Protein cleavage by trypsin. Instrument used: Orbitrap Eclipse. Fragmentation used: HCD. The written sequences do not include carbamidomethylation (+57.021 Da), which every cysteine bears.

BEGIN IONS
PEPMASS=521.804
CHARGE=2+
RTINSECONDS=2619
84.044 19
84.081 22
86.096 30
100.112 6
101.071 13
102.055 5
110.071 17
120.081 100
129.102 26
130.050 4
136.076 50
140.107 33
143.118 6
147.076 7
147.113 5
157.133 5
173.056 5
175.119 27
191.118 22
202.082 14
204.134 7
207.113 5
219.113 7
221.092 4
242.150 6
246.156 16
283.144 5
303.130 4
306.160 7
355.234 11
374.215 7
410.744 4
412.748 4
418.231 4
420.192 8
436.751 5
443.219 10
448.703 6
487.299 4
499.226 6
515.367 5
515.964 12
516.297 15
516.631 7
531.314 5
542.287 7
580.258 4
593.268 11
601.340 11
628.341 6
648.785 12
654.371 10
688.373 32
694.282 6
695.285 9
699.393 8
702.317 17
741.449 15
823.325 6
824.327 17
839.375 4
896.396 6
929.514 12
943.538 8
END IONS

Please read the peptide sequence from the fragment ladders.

The precursor is at m/z 521.804, its charge is 2+, and its neutral mass is 1041.593 Da.

With water plus a proton (19.018) as the starting point, the y ladder from the C-terminus reads:
y1 175.119: +156.101 = R
y2 246.156: +71.037 = A
y3 374.215: +128.059 = Q
y4 487.299: +113.084 = L/I
y5 601.340: +114.041 = N
y6 688.373: +87.033 = S
y8 929.514: +241.141 = possibly L/I + Q (order not shown)
MH+ - last y ion: 113.09 = L/I

So far the sequence reads L[241.141]SNLQAR, with masses in place of the unread parts. I and L are not distinguished.

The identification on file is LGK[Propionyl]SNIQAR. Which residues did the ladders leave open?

The gap of 241.141 is GK[Propionyl], calculated 241.143.
Calculated mass 1041.593 Da; observed 1041.593 Da.

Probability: 0.90
What each peak is: 84.04 = imm. Q-NH3, 86.10 = imm. L/I, 101.07 = imm. Q, 143.12 = a2, 175.12 = y1, 246.16 = y2, 355.23 = b3, 374.22 = y3, 436.75 = y7 2+, 487.30 = y4, 601.34 = y5, 688.37 = y6, 929.51 = y8